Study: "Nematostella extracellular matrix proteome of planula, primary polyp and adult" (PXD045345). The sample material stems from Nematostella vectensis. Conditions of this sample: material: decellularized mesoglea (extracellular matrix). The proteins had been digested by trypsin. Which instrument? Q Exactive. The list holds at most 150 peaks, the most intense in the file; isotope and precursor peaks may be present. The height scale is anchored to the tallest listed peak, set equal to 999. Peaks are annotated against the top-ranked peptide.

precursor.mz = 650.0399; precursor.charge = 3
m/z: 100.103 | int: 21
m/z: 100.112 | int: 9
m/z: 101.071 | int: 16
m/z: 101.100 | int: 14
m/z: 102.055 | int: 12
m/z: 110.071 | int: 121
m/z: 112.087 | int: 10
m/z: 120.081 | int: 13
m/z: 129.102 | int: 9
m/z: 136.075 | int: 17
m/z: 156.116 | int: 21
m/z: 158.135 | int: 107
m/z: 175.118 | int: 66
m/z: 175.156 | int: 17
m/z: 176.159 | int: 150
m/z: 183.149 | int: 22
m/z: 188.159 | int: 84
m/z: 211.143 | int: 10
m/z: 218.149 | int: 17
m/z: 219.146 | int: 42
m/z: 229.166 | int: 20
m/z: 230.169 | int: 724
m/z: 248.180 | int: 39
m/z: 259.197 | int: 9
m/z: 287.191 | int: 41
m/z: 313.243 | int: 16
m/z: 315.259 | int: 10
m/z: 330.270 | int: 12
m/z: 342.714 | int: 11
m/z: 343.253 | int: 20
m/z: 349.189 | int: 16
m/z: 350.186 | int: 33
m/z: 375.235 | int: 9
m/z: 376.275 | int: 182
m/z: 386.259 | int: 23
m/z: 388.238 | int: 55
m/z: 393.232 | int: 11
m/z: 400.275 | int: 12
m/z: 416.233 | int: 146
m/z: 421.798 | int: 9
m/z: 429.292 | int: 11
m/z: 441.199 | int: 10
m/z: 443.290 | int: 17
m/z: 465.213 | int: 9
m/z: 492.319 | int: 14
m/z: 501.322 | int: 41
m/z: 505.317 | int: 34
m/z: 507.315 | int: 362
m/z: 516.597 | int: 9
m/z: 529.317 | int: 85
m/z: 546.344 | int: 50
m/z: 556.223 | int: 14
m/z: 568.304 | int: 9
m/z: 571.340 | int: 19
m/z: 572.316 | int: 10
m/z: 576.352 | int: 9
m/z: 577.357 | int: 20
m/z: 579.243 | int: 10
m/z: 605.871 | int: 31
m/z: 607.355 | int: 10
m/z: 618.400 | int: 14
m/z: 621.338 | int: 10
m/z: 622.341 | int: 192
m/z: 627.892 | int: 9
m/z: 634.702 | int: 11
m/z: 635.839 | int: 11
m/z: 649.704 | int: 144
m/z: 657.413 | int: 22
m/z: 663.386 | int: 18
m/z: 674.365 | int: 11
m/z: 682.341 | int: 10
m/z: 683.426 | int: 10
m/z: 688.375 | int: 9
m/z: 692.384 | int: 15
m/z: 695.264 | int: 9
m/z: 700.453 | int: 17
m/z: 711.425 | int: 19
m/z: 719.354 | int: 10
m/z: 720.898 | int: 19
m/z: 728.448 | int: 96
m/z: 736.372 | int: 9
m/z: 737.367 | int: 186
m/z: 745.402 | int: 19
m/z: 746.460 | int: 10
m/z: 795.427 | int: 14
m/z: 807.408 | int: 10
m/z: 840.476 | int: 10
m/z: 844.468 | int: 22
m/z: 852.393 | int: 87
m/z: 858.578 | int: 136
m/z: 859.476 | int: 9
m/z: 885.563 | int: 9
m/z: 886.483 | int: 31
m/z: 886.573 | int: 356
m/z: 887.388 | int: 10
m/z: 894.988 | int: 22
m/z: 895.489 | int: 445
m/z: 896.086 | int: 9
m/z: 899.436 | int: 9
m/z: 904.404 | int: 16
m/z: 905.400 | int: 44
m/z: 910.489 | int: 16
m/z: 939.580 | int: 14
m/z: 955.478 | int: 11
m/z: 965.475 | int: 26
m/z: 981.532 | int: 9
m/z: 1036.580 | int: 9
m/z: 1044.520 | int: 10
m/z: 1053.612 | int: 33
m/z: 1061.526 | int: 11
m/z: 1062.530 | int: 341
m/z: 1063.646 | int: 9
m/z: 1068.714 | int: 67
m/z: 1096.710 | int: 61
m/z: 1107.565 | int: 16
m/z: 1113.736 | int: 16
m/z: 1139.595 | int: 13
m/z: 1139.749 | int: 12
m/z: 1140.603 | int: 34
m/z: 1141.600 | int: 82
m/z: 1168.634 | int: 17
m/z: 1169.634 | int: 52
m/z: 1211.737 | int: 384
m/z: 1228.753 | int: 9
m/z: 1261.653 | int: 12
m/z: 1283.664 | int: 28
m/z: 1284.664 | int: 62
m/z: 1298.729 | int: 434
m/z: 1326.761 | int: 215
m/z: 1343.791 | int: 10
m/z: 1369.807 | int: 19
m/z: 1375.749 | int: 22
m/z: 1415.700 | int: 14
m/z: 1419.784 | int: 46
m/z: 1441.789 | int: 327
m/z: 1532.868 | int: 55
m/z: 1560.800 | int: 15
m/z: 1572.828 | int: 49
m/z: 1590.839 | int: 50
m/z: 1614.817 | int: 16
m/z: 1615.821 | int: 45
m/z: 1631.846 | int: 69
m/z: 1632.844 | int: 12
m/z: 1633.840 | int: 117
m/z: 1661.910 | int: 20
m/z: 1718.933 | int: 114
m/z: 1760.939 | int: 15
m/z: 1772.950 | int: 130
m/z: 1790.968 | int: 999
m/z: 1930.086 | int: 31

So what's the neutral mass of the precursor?
In daltons, 1947.098, from (m/z − 1.00728) × 3.

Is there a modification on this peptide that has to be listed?
Yes, record a TMT 6/10/11-plex tag on the N-terminus, a TMT 6/10/11-plex tag on K4 and a TMT 6/10/11-plex tag on K11.

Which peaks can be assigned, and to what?
376.275 -> y1 +K[+229.1629], 507.315 -> y2 +M, 622.341 -> y3 +D, 737.367 -> y4 +D, 852.393 -> y5 +D, 965.475 -> y6 +L, 1062.530 -> y7 +P, 1419.784 -> y8 +K[+229.1629], 1532.868 -> y9 +L, 1661.910 -> y10 +E, 287.191 -> b1 +[+229.1629]-G, 416.233 -> b2 +E, 529.317 -> b3 +L, 886.573 -> b4 +K[+229.1629], 492.319 -> b5(2+) +P, 1096.710 -> b6 +L, 1211.737 -> b7 +D, 1326.761 -> b8 +D, 1441.789 -> b9 +D, 1572.828 -> b10 +M, 719.354 -> y4-H2O, 1044.520 -> y7-H2O, 259.197 -> a1, 388.238 -> a2, 501.322 -> a3, 858.578 -> a4, 1068.714 -> a6, 441.199 -> internal PLDD, 556.223 -> internal PLDDD, 683.426 -> internal K[+229.1629]PLD, 102.055 -> imm(E), 230.169 -> whole tag

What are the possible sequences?
[+229.1629]-GELK[+229.1629]PLDDDMK[+229.1629]
Assignment confidence: firm, 99%
Alternatives: -

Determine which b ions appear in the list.
b1, b2, b3, b4, b5, b6, b7, b8, b9 and b10.

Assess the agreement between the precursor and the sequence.
Taking 650.0391 as the calculated m/z, the error equals +1.2 ppm.

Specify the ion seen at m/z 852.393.
m/z 852.393 corresponds to y5, i.e. the last 5 residues (DDDMK), charge 1+.

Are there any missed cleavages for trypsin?
There are none.